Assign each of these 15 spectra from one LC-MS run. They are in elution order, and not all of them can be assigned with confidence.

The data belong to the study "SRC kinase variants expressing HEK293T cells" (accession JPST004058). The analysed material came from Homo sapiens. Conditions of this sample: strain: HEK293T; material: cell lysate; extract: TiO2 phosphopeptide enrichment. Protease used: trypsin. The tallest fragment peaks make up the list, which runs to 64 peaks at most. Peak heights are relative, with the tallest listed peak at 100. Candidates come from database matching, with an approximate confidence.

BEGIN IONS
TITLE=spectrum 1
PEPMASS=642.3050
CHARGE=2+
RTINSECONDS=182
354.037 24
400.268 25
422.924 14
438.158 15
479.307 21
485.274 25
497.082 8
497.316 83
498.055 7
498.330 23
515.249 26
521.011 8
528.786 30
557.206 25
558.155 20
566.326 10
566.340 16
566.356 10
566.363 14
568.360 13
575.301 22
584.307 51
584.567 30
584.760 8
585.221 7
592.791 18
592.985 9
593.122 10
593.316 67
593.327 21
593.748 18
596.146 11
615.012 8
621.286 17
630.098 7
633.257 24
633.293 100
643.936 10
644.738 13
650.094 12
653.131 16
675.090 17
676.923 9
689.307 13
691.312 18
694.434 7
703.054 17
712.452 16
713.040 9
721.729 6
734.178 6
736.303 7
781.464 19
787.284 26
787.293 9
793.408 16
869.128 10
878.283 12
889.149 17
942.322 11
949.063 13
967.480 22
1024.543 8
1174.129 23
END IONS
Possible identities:
  ESTSSKS[Phospho]PPRK (confidence 0.90)
  ESTSS[Phospho]KSPPRK (confidence 0.10)
Positional isomers that this scan does not fully resolve.
Intensity explained: 36%
What each peak is for the leading candidate: prec-H2O 2+ at 633.293, y4 at 497.316, prec-H3PO4 2+ at 593.316, y10-H3PO4 2+ at 528.786, b7 at 787.284, y9-H3PO4 2+ at 485.274, y3 at 400.268, y4-H2O at 479.307, y7-H3PO4 at 781.464, y5-H3PO4 at 566.340, b7-H3PO4 at 689.307, y6-H3PO4 at 694.434

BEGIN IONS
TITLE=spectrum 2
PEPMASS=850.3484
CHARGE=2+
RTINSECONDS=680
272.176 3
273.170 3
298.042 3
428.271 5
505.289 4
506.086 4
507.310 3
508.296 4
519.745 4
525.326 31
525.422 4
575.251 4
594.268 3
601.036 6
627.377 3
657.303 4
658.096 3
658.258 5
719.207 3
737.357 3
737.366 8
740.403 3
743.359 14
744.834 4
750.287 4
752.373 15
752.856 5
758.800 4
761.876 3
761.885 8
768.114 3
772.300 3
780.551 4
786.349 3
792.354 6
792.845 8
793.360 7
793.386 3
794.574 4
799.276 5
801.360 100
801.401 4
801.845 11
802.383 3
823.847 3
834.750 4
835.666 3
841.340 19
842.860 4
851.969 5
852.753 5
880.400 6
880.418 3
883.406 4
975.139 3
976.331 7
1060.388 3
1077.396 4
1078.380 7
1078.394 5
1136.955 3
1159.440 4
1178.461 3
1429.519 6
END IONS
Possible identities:
  LSGEHS[Phospho]ESST[Phospho]PRPR (confidence 0.30)
  LSGEHS[Phospho]ES[Phospho]STPRPR (confidence 0.15)
  LSGEHS[Phospho]ESS[Phospho]TPRPR (confidence 0.15)
  LS[Phospho]GEHSESST[Phospho]PRPR (confidence 0.10)
Positional isomers that this scan does not fully resolve.
What each peak is for the leading candidate: prec-H3PO4 2+ at 801.360, y4 at 525.326, prec-H2O 2+ at 841.340, y6 at 793.360, b9-H2O at 976.331, y7 at 880.400, b10-H3PO4 iso1 at 1078.394, y3 at 428.271, y4-NH3 at 508.296, y12 2+ at 750.287, b10-H3PO4 at 1077.396, y4-H2O at 507.310, y2 at 272.176

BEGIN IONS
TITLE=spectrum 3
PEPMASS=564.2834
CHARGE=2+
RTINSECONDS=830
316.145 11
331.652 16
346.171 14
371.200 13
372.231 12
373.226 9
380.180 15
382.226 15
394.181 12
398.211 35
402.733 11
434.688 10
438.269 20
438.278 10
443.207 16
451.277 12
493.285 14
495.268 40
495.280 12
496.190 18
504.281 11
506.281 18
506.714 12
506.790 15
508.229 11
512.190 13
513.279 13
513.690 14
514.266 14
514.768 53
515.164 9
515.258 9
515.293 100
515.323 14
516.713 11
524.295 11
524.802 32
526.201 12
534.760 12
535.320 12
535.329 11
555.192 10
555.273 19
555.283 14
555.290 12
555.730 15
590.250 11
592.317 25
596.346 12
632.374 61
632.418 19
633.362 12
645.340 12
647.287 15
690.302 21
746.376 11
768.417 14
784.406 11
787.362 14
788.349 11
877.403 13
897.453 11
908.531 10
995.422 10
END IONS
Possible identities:
  RTAS[Phospho]PPPPPK (confidence 0.85)
  RT[Phospho]ASPPPPPK (confidence 0.05)
Positional isomers that this scan does not fully resolve.
Intensity explained: 34%
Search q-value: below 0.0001
What each peak is for the leading candidate: prec-H3PO4 2+ at 515.293, y6 at 632.374, b5-H3PO4 at 495.268, b4-H3PO4 at 398.211, b6-H3PO4 at 592.317, b6 at 690.302, y4 at 438.269, b4 at 496.190, b7 at 787.362, prec-H2O 2+ at 555.283, y5 at 535.320, b7 2+ at 394.181

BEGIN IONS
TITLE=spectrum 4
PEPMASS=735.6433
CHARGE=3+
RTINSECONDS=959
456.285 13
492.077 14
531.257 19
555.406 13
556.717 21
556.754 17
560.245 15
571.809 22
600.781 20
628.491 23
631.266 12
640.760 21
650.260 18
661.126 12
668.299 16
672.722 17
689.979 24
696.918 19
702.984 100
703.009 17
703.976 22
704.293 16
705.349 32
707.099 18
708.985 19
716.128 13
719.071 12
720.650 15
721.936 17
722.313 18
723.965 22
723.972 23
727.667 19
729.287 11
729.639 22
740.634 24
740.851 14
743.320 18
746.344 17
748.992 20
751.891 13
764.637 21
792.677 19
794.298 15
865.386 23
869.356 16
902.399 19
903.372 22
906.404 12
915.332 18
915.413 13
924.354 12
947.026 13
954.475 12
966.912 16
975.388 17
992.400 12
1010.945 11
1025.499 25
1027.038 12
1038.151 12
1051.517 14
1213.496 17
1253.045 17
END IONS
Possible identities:
  NSSRDS[Phospho]GRGDSVSDSGSDALR (confidence 0.45)
  NSSRDSGRGDSVS[Phospho]DSGSDALR (confidence 0.15)
  NSSRDSGRGDS[Phospho]VSDSGSDALR (confidence 0.15)
  NSS[Phospho]RDSGRGDSVSDSGSDALR (confidence 0.05)
Positional isomers that this scan does not fully resolve.
What each peak is for the leading candidate: prec-H3PO4 3+ at 702.984, y7 at 705.349, prec-H2O 3+ at 729.639, b12-H2O 2+ at 640.760, b10 2+ at 556.717, b12-H3PO4 2+ at 600.781, b18-NH3 2+ at 915.332, b20-H3PO4 2+ at 966.912, b5 at 560.245, b15 2+ at 794.298

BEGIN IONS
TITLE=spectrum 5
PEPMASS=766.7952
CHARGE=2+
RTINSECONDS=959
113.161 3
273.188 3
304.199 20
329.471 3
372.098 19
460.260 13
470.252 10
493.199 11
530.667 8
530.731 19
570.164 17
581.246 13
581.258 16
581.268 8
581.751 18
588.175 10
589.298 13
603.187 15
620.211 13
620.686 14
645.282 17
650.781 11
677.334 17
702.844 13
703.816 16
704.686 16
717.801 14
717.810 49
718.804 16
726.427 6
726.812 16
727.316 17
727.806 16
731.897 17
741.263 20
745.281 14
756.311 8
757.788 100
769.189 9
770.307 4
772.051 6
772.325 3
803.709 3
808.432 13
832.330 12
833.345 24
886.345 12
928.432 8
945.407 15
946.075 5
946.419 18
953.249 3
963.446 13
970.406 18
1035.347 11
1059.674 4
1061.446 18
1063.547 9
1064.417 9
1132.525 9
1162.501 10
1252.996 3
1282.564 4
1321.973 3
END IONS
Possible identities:
  Y[Phospho]QTDLY[Phospho]ERER (confidence 0.99)
Intensity explained: 36%
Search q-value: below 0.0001
What each peak is: prec-H2O 2+ at 757.788, prec-H3PO4 2+ at 717.810, b2 at 372.098, y7 2+ at 530.731, y8 2+ iso1 at 581.751, b4-H2O at 570.164, y9 2+ at 645.282, y6 at 945.407, y4 at 589.298, y8 2+ at 581.246, y3 at 460.260, y5 at 832.330, b4 at 588.175

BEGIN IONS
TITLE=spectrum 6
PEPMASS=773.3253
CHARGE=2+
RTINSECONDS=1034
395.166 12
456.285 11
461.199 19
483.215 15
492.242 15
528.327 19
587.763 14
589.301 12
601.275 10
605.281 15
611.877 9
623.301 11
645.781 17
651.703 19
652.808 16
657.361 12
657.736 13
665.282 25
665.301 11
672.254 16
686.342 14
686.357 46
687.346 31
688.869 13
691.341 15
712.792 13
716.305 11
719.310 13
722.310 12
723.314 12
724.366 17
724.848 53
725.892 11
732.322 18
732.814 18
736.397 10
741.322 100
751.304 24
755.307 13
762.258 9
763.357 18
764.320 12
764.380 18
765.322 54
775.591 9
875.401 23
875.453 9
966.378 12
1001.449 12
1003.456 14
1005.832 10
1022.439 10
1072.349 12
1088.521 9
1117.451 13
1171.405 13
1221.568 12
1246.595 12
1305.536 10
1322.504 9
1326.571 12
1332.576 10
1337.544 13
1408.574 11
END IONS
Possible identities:
  HADAEM[Oxidation]TGY[Phospho]VVTR (confidence 0.90)
Intensity explained: 20%
What each peak is: prec-CH4SO 2+ at 741.322, y7 at 875.401, b10 at 1171.405, y11 at 1337.544, b4 at 395.166, b9 at 1072.349, prec-H2O 2+ at 764.320, y12 at 1408.574, y4-H2O at 456.285, y8 at 1022.439

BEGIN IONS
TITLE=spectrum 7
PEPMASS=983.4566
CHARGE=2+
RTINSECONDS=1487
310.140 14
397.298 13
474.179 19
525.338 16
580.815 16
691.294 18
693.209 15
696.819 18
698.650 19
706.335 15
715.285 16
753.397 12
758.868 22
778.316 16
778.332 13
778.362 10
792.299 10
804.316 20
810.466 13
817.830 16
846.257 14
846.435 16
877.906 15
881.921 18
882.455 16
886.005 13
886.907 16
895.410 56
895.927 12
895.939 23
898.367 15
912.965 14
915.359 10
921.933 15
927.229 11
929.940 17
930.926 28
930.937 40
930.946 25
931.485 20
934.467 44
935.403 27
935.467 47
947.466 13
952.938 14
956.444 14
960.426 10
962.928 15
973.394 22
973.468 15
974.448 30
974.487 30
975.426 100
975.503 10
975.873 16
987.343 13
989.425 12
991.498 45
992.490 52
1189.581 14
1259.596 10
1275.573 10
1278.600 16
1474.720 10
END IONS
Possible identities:
  KPVTVS[Phospho]PTTPTSPTEGEAS (confidence 0.40)
  KPVTVSPTT[Phospho]PTSPTEGEAS (confidence 0.40)
Positional isomers that this scan does not fully resolve.
What each peak is for the leading candidate: y10 at 975.426, b17 2+ at 895.410, b9 at 991.498, prec-H3PO4 2+ at 934.467, b18 2+ at 930.937, prec-H2O 2+ at 974.448, y5-H2O at 474.179, b17-H3PO4 2+ at 846.435, b17-NH3 2+ at 886.907, b5 at 525.338, b18-H2O 2+ at 921.933, b9-H2O at 973.468, b11 at 1189.581, b15-H3PO4 2+ at 753.397, b12-NH3 at 1259.596, b14 at 1474.720

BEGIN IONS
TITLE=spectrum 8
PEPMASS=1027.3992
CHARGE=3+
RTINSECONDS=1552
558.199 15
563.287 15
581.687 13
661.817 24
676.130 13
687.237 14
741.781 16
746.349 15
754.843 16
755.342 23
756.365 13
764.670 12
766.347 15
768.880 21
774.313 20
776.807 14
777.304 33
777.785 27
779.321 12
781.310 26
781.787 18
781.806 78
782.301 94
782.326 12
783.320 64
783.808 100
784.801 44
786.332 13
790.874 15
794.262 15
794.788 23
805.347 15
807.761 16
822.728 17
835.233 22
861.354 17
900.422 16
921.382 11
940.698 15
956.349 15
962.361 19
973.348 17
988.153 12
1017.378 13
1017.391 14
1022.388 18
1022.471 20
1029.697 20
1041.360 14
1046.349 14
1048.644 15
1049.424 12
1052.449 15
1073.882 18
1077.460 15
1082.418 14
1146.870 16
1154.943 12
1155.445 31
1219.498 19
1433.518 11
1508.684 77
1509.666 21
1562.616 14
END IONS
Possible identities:
  VVDY[Phospho]SQFQESDDADEDY[Phospho]GRDSGPPTK (confidence 0.25)
  VVDY[Phospho]SQFQESDDADEDYGRDS[Phospho]GPPTK (confidence 0.15)
  VVDYS[Phospho]QFQESDDADEDY[Phospho]GRDSGPPTK (confidence 0.05)
  VVDY[Phospho]SQFQESDDADEDYGRDSGPPT[Phospho]K (confidence 0.05)
Positional isomers that this scan does not fully resolve.
What each peak is for the leading candidate: y20 2+ iso1 at 1155.445, y18 2+ at 1017.378, y20 2+ at 1154.943

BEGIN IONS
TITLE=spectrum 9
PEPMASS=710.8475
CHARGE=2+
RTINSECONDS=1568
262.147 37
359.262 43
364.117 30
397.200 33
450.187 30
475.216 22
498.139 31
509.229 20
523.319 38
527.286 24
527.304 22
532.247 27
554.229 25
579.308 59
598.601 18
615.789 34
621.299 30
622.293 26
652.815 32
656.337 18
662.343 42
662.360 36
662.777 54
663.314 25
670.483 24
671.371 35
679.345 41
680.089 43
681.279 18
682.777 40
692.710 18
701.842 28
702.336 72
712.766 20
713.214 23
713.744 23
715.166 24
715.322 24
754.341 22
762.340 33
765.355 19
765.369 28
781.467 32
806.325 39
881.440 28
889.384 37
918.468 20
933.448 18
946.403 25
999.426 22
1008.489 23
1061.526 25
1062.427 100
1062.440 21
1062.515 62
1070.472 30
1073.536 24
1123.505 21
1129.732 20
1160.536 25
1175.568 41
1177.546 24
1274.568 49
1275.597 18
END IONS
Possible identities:
  IREQEY[Phospho]YLVK (confidence 0.80)
  IREQEYY[Phospho]LVK (confidence 0.20)
Positional isomers that this scan does not fully resolve.
What each peak is for the leading candidate: b7 at 1062.427, prec-NH3 2+ at 702.336, b9 at 1274.568, y3 at 359.262, b6 2+ at 450.187, prec-H2O 2+ at 701.842, b4 at 527.286, y5 at 765.355, b5 at 656.337

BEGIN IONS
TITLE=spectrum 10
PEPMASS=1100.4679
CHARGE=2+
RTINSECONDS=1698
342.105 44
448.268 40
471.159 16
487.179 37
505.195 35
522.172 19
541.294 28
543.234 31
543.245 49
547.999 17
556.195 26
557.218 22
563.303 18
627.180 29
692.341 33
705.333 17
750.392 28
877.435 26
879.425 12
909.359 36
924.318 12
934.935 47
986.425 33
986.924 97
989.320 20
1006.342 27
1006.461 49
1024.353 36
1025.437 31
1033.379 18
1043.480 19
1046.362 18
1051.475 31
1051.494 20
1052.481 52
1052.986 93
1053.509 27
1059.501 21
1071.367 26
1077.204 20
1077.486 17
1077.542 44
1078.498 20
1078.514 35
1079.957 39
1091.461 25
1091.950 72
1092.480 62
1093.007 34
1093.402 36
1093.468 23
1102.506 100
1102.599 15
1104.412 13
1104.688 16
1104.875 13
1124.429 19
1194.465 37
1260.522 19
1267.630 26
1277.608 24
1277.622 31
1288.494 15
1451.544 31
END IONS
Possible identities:
  NNEES[Phospho]PTATVAEQGEDITSK (confidence 0.90)
  NNEESPT[Phospho]ATVAEQGEDITSK (confidence 0.05)
Positional isomers that this scan does not fully resolve.
Intensity explained: 33%
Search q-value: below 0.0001
What each peak is for the leading candidate: prec-NH3 2+ at 1091.950, y9 at 1006.461, y4 at 448.268, b4 at 487.179, b11 at 1194.465, b9 at 1024.353, y6 at 692.341, y18 2+ at 986.425, b13 at 1451.544, prec-H3PO4 2+ at 1051.475, b10-H3PO4 at 1025.437, y12 at 1277.622, int PTATVA at 541.294, b9-H2O at 1006.342, b5-H3PO4 at 556.195, y8 at 877.435, prec-H2O 2+ at 1091.461, y10-H2O at 1059.501, y10 iso1 at 1078.498, y5 at 563.303, y10 at 1077.486

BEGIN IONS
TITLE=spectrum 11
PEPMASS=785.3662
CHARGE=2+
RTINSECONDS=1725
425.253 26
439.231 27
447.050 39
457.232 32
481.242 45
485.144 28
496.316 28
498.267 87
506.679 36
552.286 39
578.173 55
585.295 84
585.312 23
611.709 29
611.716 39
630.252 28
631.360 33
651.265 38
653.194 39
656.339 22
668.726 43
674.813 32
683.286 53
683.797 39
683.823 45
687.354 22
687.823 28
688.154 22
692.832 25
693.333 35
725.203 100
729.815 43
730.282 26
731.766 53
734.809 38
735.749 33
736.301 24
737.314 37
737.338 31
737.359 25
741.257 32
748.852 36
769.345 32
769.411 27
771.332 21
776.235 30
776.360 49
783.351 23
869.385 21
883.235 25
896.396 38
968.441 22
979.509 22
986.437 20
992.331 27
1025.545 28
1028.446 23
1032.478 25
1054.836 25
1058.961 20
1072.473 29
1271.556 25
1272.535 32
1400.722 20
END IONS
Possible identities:
  GQLGTY[Phospho]TIASPPER (confidence 0.65)
  GQLGT[Phospho]YTIASPPER (confidence 0.15)
  GQLGTYT[Phospho]IASPPER (confidence 0.15)
Positional isomers that this scan does not fully resolve.
What each peak is for the leading candidate: y4 at 498.267, y5 at 585.295, prec-H2O 2+ at 776.360, y12-H2O 2+ at 683.823, y4-NH3 at 481.242, b8-H2O at 896.396, y12 2+ iso1 at 693.333, b5 at 457.232, b10 at 1072.473, b5-H2O at 439.231, y7 at 769.411, y12 2+ at 692.832, y11 at 1271.556, y6 at 656.339

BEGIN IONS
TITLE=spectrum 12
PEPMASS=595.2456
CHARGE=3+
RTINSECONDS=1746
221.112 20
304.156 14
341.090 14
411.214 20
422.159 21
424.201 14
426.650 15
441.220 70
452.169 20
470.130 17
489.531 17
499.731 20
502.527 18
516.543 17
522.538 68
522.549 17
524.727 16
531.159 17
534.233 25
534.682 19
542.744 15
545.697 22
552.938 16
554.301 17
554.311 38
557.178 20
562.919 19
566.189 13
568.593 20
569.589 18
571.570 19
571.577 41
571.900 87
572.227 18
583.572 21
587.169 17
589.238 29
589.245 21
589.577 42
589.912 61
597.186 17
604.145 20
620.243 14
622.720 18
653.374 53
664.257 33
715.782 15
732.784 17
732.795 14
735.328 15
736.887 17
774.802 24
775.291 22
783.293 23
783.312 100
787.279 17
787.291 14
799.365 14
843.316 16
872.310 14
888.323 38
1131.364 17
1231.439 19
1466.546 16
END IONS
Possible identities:
  AFTHY[Phospho]STY[Phospho]VLHER (confidence 0.98)
Intensity explained: 41%
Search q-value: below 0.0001
What each peak is: y11 2+ at 783.312, y3 at 441.220, prec-NH3 3+ iso1 at 589.912, y5 at 653.374, prec-NH3 3+ at 589.577, b7 at 888.323, y9 2+ at 664.257, y8-NH3 2+ at 534.233, y11-NH3 2+ at 774.802, prec-H2O 3+ at 589.245, y3 2+ at 221.112, b8-H2O 2+ at 557.178, y12 3+ at 571.570, y10 2+ at 732.784, b6 at 787.279, b8 at 1131.364, y4 at 554.301, y8 2+ at 542.744, y3-NH3 at 424.201, y2 at 304.156, b8 2+ at 566.189

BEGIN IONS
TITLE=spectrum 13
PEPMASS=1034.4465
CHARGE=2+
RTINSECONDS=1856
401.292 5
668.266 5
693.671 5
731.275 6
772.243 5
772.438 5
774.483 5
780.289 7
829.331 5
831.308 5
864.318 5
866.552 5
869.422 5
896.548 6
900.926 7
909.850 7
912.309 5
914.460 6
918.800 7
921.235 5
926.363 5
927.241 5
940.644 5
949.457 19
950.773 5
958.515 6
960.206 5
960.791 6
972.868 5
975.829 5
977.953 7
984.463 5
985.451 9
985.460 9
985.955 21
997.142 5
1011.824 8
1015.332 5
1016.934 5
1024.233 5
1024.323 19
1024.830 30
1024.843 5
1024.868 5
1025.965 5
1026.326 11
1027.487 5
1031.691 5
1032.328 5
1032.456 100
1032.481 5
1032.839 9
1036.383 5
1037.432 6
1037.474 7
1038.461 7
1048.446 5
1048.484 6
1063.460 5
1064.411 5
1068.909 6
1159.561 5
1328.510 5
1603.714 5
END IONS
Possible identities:
  ELGS[Phospho]PTDEDSGQDQQLLR (confidence 0.70)
  ELGSPT[Phospho]DEDSGQDQQLLR (confidence 0.15)
Positional isomers that this scan does not fully resolve.
What each peak is for the leading candidate: prec-H3PO4 2+ iso1 at 985.955, prec-H3PO4 2+ at 985.460, b7 at 780.289, y3 at 401.292, y10 at 1159.561, y6 at 772.438, b9-H3PO4 at 926.363

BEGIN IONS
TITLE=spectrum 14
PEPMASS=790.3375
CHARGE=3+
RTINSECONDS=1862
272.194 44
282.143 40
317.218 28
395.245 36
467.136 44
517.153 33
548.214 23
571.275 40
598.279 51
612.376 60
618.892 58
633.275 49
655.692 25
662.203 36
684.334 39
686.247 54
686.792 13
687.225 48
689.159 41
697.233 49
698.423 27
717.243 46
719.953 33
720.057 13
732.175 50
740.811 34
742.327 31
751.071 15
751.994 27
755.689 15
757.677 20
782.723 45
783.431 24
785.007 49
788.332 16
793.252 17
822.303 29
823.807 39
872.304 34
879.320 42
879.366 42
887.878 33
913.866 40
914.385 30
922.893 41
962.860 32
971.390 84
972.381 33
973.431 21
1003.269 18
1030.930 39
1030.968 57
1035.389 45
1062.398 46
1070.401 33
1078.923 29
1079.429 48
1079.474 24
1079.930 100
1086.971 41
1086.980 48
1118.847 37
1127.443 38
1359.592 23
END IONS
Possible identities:
  VLSQALNGDSDS[Phospho]EDMLNSEHK (confidence 0.35)
  VLSQALNGDSDSEDMLNS[Phospho]EHK (confidence 0.25)
  VLSQALNGDS[Phospho]DSEDMLNSEHK (confidence 0.25)
Positional isomers that this scan does not fully resolve.
What each peak is for the leading candidate: y19 2+ iso2 at 1079.930, y17 2+ at 971.390, b6 at 612.376, y19 2+ iso1 at 1079.429, a3 at 272.194, y15 2+ at 879.320, y19-NH3 2+ at 1070.401, y17-NH3 2+ at 962.860, y14 2+ at 822.303, y19 2+ at 1078.923, b8 at 783.431, y8 at 973.431, prec-H3PO4 3+ at 757.677

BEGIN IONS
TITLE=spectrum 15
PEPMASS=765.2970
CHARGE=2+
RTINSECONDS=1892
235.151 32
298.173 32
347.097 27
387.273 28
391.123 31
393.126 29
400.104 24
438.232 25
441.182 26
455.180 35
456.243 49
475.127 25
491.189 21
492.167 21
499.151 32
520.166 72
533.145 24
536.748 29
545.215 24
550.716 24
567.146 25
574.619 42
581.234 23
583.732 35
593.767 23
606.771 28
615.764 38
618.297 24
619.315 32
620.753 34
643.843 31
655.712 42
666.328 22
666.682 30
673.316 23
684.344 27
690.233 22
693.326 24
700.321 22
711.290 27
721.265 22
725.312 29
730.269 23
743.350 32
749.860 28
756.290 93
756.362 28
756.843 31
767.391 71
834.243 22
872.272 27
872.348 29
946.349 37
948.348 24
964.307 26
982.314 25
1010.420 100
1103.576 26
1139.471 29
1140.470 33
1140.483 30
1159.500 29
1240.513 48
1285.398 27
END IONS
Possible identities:
  C[Carbamidomethyl]ETEY[Phospho]AFSLDSK (confidence 0.90)
Intensity explained: 27%
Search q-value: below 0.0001
What each peak is: y8 at 1010.420, prec-H2O 2+ at 756.290, b4 at 520.166, y7 at 767.391, y10 at 1240.513, y10 2+ at 620.753, y9 iso1 at 1140.470, b3 at 391.123, y9 iso1 at 1140.483, y9 at 1139.471, b6 at 834.243